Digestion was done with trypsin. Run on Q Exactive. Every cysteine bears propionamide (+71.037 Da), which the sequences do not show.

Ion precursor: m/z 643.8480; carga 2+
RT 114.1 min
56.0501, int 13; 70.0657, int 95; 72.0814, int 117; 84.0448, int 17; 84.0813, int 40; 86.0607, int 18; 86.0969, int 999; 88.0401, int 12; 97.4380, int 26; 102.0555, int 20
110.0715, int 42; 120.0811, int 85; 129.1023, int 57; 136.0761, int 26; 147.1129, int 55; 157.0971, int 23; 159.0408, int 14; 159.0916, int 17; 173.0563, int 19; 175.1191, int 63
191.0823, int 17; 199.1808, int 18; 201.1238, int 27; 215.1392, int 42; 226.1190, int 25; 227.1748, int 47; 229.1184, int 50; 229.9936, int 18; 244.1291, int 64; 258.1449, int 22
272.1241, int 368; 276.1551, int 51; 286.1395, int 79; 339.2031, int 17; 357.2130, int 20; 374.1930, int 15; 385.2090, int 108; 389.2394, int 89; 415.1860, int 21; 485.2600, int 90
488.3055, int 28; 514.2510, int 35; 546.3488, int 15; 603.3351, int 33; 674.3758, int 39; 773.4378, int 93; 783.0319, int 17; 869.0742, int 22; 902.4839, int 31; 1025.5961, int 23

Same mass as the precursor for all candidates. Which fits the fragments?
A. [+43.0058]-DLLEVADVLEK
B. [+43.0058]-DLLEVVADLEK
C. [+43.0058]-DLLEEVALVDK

It's A: [+43.0058]-DLLEVADVLEK.

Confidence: 90%
Assignments:
- 72.0814: immonium V
- 84.0448: immonium E-H2O
- 84.0813: immonium K-NH3
- 86.0969: immonium L/I
- 88.0401: immonium D
- 102.0555: immonium E
- 129.1023: y1-H2O
- 147.1129: y1
- 159.0408: b1
- 199.1808: internal LL-CO
- 201.1238: internal EV-CO
- 227.1748: internal LL
- 229.1184: internal EV
- 244.1291: a2
- 258.1449: y2-H2O
- 272.1241: b2
- 276.1551: y2
- 286.1395: internal VAD
- 357.2130: a3
- 385.2090: b3
- 389.2394: y3
- 488.3055: y4
- 514.2510: b4
- 603.3351: y5
- 674.3758: y6
- 773.4378: y7
- 902.4839: y8